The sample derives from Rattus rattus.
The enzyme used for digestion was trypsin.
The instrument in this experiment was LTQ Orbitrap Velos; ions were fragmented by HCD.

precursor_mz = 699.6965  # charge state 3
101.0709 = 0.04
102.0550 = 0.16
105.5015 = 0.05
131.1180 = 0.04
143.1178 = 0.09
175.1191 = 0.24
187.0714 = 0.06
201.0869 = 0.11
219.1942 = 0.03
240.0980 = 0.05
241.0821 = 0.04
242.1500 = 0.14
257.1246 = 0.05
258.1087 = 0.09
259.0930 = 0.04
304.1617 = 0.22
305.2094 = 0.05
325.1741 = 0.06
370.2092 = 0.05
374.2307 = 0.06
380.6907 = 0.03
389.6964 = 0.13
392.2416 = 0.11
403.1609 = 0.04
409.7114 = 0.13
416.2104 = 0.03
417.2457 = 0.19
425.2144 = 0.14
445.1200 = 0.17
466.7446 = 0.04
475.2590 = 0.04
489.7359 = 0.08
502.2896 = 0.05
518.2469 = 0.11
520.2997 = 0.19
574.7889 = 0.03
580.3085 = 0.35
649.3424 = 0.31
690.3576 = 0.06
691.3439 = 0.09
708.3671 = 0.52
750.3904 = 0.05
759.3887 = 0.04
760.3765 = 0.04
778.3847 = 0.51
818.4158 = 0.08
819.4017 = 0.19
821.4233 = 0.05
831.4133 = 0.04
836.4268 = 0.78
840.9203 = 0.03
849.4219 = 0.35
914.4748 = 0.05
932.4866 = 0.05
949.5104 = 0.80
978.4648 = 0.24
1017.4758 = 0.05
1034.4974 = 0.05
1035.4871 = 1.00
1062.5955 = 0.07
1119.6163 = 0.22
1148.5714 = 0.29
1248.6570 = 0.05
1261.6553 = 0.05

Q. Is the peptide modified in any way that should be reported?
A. Yes, specifically an iTRAQ 8-plex tag on the N-terminus.

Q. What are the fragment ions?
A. 175.1191: y1 +R | 304.1617: y2 +E | 417.2457: y3 +I | 580.3085: y4 +Y | 708.3671: y5 +Q | 836.4268: y6 +Q | 949.5104: y7 +L | 475.2590: y7²⁺ | 1062.5955: y8 +I | 1119.6163: y9 +G | 1248.6570: y10 +E | 392.2416: b1 +(+304.21)-S | 520.2997: b2 +Q | 649.3424: b3 +E | 778.3847: b4 +E | 849.4219: b5 +A | 978.4648: b6 +E | 1035.4871: b7 +G | 1148.5714: b8 +I | 1261.6553: b9 +L | 690.3576: y5-H2O | 691.3439: y5-NH3 | 818.4158: y6-H2O | 819.4017: y6-NH3 | 409.7114: y6-H2O²⁺ | 932.4866: y7-NH3 | 466.7446: y7-NH3²⁺ | 502.2896: b2-H2O | 760.3765: b4-H2O | 831.4133: b5-H2O | 1017.4758: b7-H2O | 750.3904: a4 | 821.4233: a5 | 187.0714: EG internal | 201.0869: EA internal | 240.0980: QE-H2O internal | 241.0821: EE-H2O internal | 242.1500: LQ internal | 257.1246: QQ internal | 258.1087: QE internal | 259.0930: EE internal | 370.2092: LQQ internal | 101.0709: immonium Q | 102.0550: immonium E | 305.2094: tag ion

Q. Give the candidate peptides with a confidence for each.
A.
- (+304.21)-SQEEAEGILQQYIER, probability 0.99

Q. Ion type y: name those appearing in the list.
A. y1, y2, y3, y4, y5, y6, y7, y8, y9 and y10.

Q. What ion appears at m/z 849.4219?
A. For m/z 849.4219, the assignment is b5: the first 5 residues (SQEEA), charge 1+.